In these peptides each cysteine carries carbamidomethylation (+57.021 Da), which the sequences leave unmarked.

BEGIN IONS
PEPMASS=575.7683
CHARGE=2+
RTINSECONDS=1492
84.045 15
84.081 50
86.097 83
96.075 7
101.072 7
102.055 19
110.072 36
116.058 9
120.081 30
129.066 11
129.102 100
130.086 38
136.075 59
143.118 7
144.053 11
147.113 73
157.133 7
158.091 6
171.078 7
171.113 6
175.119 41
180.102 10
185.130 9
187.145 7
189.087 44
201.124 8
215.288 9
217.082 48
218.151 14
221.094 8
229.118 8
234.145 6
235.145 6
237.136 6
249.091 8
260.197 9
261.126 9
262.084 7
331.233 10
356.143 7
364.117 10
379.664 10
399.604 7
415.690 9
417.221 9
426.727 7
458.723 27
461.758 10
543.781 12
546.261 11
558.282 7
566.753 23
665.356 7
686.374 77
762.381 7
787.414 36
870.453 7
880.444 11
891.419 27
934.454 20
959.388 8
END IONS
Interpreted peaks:
- y1, 147.113
- y2, 218.151
- y3, 331.233
- y6, 686.374
- y7, 787.414
- y8, 934.454
- b2, 217.082
- b3, 364.117
- y1-H2O, 129.102
- y1-NH3, 130.086
- y2-NH3, 201.124
- y8-CH4SO, 870.453
- y8-H2O^2, 458.723
- a2, 189.087
- precursor-H2O^2, 566.753
- LA-CO internal, 157.133
- LA internal, 185.130
- M[Oxidation]T-CO internal, 221.094
- M[Oxidation]T internal, 249.091
- PEE internal, 356.143
- immonium E-H2O, 84.045
- immonium K-NH3, 84.081
- immonium L/I, 86.097
- immonium E, 102.055
Proposed peptide: SEM[Oxidation]TPEELAK (prob. 99%)
Elemental formula: C47H79N11O20S
Precursor error: -0.3 ppm
Share of listed intensity explained: 62%
Cleavages seen: 6 of 9
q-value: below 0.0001

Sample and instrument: The material is from Nasonia vitripennis. The proteins had been digested by trypsin. Spectra from Q Exactive HF.